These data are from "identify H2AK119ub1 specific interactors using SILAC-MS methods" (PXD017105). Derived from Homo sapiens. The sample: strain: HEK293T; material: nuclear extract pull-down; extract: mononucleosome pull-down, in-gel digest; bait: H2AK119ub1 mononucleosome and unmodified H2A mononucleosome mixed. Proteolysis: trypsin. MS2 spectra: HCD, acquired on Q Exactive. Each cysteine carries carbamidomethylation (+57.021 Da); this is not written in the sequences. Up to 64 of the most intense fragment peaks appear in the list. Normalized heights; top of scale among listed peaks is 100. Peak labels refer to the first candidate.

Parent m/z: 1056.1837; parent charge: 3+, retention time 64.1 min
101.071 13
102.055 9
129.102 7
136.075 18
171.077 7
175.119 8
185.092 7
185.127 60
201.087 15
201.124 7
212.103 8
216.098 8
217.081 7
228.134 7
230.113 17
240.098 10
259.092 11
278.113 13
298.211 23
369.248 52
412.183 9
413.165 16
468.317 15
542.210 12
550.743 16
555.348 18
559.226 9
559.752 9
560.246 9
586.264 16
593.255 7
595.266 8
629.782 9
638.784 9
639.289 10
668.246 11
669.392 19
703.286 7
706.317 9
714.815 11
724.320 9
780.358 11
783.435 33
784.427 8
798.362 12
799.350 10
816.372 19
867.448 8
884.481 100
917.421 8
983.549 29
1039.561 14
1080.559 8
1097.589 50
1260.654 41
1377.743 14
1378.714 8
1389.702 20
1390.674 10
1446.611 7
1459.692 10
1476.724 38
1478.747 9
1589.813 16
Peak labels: 185.127: y1 +R(+10); 298.211: y2 +L; 369.248: y3 +A; 468.317: y4 +V; 555.348: y5 +S; 669.392: y6 +N; 783.435: y7 +N; 884.481: y8 +T; 983.549: y9 +V; 1097.589: y10 +N; 1260.654: y11 +Y; 1389.702: y12 +E; 1476.724: y13 +S; 1589.813: y14 +L; 230.113: b2 +QT; 703.286: b7; 816.372: b8 +I; 917.421: b9 +T; 867.448: y8-17; 1080.559: y10-17; 1459.692: y13-17; 212.103: b2-18; 412.183: b4-18; 413.165: b4-17; 542.210: b5-17; 798.362: b8-18; 799.350: b8-17; 101.071: a1; 201.087: int. AE; 201.124: int. LS; 216.098: int. TN; 217.081: int. ES; 259.092: int. EE; 278.113: int. YN; 102.055: imm. E; 136.075: imm. Y
Candidate sequences:
1. QTAEESGITNSASSTLLSEYNVTNNSVALR(+10) 99%
Modified residues: a heavy SILAC label on R30
Molecular formula: C124[13C]6H214N34[15N]4O53
Calculated mass: 3165.5301 Da
Mass error: -0.3 ppm
From protein: Cell division cycle 5-like protein (CDC5L, Q99459)
Taxon: Homo sapiens
Precursor neutral mass: 3165.529 Da
Residues whose order the peaks leave open: Q1-T2, A3-G7, N10-L16